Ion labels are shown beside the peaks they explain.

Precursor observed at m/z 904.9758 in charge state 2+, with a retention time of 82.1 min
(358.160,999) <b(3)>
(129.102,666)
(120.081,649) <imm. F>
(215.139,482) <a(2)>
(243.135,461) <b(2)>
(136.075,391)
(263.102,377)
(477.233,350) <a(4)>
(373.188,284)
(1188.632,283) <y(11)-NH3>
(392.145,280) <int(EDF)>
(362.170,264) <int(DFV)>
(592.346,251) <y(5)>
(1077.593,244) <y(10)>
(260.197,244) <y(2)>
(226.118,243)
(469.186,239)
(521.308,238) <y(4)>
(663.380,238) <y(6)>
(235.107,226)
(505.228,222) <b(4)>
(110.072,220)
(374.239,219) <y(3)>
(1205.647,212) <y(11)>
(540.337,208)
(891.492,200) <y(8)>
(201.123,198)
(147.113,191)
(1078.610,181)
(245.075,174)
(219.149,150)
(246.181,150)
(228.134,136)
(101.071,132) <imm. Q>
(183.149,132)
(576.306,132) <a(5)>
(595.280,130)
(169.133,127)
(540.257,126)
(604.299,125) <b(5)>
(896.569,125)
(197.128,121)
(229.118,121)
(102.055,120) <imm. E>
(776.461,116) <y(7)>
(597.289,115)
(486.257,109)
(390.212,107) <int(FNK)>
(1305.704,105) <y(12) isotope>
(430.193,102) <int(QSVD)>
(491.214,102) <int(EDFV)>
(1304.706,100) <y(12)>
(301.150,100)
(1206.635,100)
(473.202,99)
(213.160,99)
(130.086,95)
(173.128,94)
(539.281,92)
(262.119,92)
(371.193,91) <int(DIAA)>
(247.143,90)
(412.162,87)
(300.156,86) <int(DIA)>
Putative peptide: LEDFVQSVDIAAFNKI (confidence 99%)
Mods: none | Chemical formula: C83H129N19O26 | Monoisotopic mass: 1807.9356 Da | Error: +0.8 ppm | Backbone bonds with an ion: 12 of 15 | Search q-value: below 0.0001 | Source protein: Probable elongation factor 1-delta (eEF1delta, Q9VL18) | Order not fixed by the main ion series: L1-E2, S7-V8, K15-I16

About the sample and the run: Sample from Drosophila melanogaster. Proteins were proteolysed with trypsin. Instrument used: Q Exactive. Fragmentation used: HCD.